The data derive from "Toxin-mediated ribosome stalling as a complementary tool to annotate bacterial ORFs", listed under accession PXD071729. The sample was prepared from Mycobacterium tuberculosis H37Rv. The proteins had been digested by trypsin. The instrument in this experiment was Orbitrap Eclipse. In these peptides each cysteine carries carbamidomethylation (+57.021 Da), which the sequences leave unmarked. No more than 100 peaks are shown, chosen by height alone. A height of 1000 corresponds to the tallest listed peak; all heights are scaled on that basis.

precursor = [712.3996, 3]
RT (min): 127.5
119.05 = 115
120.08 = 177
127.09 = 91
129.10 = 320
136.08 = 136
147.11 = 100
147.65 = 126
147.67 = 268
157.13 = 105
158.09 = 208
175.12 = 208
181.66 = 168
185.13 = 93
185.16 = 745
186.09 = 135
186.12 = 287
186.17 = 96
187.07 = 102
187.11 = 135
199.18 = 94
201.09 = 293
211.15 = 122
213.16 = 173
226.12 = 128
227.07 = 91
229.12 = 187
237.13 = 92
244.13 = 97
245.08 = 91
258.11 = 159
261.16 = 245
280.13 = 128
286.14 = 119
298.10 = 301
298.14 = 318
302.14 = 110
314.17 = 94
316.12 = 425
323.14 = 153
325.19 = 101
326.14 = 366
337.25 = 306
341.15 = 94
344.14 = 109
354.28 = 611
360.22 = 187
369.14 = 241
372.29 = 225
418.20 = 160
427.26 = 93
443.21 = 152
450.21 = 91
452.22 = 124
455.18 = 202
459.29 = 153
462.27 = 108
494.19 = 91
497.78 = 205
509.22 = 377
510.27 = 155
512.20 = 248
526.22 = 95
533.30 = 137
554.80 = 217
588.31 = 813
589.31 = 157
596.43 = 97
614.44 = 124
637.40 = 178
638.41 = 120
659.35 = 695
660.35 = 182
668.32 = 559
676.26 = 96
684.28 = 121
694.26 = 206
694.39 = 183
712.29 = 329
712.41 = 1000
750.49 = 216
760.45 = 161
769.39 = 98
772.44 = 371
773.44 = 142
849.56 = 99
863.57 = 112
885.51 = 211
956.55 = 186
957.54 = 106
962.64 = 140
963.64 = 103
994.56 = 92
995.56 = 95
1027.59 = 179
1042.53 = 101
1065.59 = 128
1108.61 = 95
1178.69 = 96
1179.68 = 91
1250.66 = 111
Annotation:
mz,ion
175.12,y1 +R
418.20,y3 +QD
588.31,y5 +GL
659.35,y6 +A
772.44,y7 +L
885.51,y8 +L
956.55,y9 +A
1027.59,y10 +A
186.09,b2 +NA
510.27,b6
1108.61,b12
1250.66,b14 +AA
286.14,y5-NH3 2+
158.09,a2
226.12,internal PAG
302.14,internal TAE
325.19,internal PAGV
589.31,y5 iso1
660.35,y6 iso1
773.44,y7 iso1
Candidate: NAPAGVLITAEAAALLAGLQDR [very strong]
Modified residues: none; Calculated monoisotopic mass: 2134.1746 Da; Matched intensity: 23%; Protein match: DUF779 domain-containing protein (Rv0459, O53744); Residues: 2-23; Organism: Mycobacterium tuberculosis